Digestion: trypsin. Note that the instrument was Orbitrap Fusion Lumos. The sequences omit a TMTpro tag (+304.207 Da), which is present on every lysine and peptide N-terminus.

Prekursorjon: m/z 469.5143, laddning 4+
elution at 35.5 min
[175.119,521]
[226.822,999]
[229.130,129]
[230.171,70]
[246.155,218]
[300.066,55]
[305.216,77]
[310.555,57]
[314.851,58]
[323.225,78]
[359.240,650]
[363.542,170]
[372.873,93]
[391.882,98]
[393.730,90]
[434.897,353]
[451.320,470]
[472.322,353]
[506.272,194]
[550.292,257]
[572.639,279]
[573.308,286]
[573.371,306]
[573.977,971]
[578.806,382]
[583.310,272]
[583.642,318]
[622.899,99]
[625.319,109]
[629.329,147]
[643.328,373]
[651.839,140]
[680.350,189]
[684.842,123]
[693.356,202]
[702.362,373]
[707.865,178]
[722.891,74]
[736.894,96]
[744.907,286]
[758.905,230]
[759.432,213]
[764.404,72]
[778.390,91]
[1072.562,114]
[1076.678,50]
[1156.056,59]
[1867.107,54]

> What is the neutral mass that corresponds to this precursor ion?
Subtract 1.00728 from the m/z and multiply the result by 4: 1874.028 Da.

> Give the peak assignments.
y1 (175.119); y2 (246.155); y3 (359.240); y4 (472.322); y5 (573.371); y7 (759.432); y10 (1072.562); y13²⁺ (707.865); b7³⁺ (372.873); b8³⁺ (391.882); b9²⁺ (651.839); b9³⁺ (434.897); b10²⁺ (702.362); b11²⁺ (758.905); b11³⁺ (506.272); y2-NH3 (229.130); b4-NH3²⁺ (393.730); b7-NH3²⁺ (550.292); b8-NH3²⁺ (578.806); b9-NH3²⁺ (643.328); b10-H2O²⁺ (693.356); intact tag (305.216)

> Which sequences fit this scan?
REGRPSEGETLIAR
Assignment confidence: firm, 99%

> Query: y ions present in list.
y1, y2, y3, y4, y5, y7, y10 and y13.

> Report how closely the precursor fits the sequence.
Theoretical m/z = 469.5146, thus error = -0.7 ppm.

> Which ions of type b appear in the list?
b7, b8, b9, b10 and b11.